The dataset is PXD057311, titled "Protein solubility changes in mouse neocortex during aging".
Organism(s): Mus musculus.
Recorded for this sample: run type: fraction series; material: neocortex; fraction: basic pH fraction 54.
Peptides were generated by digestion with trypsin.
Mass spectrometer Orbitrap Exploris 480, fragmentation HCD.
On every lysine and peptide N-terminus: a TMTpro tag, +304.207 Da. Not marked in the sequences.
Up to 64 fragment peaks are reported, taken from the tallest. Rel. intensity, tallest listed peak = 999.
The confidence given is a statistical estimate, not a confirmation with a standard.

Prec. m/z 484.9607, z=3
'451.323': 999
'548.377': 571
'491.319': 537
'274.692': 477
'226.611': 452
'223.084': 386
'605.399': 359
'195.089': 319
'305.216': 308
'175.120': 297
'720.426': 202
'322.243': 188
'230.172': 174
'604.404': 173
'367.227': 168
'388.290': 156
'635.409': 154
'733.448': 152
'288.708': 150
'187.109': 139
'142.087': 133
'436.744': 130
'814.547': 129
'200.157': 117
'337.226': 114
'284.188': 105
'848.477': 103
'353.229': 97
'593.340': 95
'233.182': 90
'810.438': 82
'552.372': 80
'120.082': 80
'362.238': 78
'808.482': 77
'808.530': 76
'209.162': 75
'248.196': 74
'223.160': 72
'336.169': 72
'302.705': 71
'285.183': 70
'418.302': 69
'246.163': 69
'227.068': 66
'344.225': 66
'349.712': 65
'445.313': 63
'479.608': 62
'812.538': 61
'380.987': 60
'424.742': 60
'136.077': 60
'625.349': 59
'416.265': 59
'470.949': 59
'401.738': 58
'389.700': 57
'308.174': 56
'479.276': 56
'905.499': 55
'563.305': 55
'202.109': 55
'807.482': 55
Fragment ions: y1 = 451.323; y2 = 548.377; y2 2+ = 274.692; y3 = 605.399; b2 = 491.319; b5 = 848.477; b6 = 905.499; tag ion = 305.216
Proposed peptides:
- SVEDIGPK (medium, 65%)
- SVEIDGPK (very low, 30%)
The peaks leave doubt about the order of one residue pair.